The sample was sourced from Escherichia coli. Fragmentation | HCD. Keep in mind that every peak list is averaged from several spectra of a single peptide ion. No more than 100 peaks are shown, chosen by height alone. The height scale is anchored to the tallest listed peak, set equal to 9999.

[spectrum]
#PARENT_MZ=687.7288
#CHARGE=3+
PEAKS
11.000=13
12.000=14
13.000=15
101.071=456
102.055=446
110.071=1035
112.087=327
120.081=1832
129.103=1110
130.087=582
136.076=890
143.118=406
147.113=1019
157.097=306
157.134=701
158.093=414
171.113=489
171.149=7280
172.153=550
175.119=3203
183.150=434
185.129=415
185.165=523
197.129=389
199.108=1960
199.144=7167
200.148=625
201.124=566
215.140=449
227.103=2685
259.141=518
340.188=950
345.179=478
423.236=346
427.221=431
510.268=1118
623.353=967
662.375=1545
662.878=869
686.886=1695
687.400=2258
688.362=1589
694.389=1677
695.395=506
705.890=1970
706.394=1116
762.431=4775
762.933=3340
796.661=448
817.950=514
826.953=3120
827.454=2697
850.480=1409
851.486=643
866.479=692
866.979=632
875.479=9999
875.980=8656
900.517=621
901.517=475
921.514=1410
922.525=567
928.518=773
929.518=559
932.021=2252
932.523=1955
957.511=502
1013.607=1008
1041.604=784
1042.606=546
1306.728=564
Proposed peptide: VVLPELSPALVAGVALSFTR and a sodium ion in place of a proton (+21.982 Da), position not fixed by the fragments (very high)
Protein's organism: Escherichia coli
Annotation: 112.087 [imm. R-NH3], 120.081 [imm. F], 129.103 [int(GV-CO)], 143.118 [int(VA-CO)], 157.097 [int(GV)], 157.134 [int(AL-CO)], 158.093 [y1-NH3], 171.113 [int(VA)], 171.149 [a2], 172.153 [a2 isotope], 175.119 [y1], 185.129 [int(AL)], 199.144 [b2], 200.148 [b2 isotope], 201.124 [int(LS)], 259.141 [y2-NH3], 423.236 [y3], 510.268 [y4], 623.353 [y5], 694.389 [y6], 695.395 [y6 isotope], 817.950 [y16-H2O^2], 826.953 [y16^2], 827.454 [y16^2 isotope], 850.480 [y8], 851.486 [y8 isotope], 866.479 [y17-H2O^2], 866.979 [y17-H2O^2 isotope], 875.479 [y17^2], 875.980 [y17^2 isotope], 900.517 [a9], 901.517 [a9 isotope], 921.514 [y9], 922.525 [y9 isotope], 928.518 [b9], 929.518 [b9 isotope], 932.021 [y18^2], 932.523 [y18^2 isotope], 1013.607 [a10], 1041.604 [b10], 1042.606 [b10 isotope]